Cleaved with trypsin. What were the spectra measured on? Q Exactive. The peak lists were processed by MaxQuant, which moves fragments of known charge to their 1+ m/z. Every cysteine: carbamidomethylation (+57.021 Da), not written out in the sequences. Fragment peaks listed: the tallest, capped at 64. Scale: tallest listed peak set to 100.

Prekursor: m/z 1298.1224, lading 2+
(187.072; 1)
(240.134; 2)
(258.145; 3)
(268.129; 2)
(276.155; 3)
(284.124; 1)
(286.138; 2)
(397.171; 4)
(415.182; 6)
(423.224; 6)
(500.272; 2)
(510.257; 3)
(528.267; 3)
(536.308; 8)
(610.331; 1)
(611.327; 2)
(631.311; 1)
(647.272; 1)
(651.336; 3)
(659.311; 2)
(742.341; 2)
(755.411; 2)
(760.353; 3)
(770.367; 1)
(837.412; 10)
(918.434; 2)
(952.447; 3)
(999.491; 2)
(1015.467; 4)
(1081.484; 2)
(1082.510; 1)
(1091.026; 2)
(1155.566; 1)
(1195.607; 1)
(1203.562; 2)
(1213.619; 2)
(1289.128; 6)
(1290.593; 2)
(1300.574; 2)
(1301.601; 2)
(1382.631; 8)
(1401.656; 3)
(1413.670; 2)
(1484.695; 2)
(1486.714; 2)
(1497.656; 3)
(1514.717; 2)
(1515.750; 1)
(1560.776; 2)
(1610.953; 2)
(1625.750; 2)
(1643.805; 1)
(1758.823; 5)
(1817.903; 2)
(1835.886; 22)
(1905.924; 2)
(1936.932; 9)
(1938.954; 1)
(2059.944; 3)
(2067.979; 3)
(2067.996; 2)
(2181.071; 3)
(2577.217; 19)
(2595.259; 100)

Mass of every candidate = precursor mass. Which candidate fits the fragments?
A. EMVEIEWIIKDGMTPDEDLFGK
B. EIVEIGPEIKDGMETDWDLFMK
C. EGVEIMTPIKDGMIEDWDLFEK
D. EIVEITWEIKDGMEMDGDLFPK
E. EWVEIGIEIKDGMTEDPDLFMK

Option C, EGVEIMTPIKDGMIEDWDLFEK. Matched b and y fragment ions: 0 for A, 0 for B, 28 for C, 1 for D and 3 for E.

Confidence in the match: secure, 99%
Matched peaks:
y2: 276.155
y3: 423.224
y4: 536.308
y5: 651.336
y6: 837.412
y7: 952.447
y8: 1081.484
y11: 1382.631
y12: 1497.656
y13: 1625.750
y15: 1835.886
y15++: 918.434
y16: 1936.932
y17: 2067.979
y18: 2181.071
y18++: 1091.026
y19++: 1155.566
b2: 187.072
b3: 286.138
b4: 415.182
b5: 528.267
b6: 659.311
b7: 760.353
b11: 1213.619
b13: 1401.656
b15: 1643.805
b16: 1758.823
b18: 2059.944
y15-H2O: 1817.903
y18-NH3++: 1082.510
b3-H2O: 268.129
b4-H2O: 397.171
b5-H2O: 510.257
b7-H2O: 742.341
b11-H2O: 1195.607
a3: 258.145
a5: 500.272
a6: 631.311
parent-H2O++: 1289.128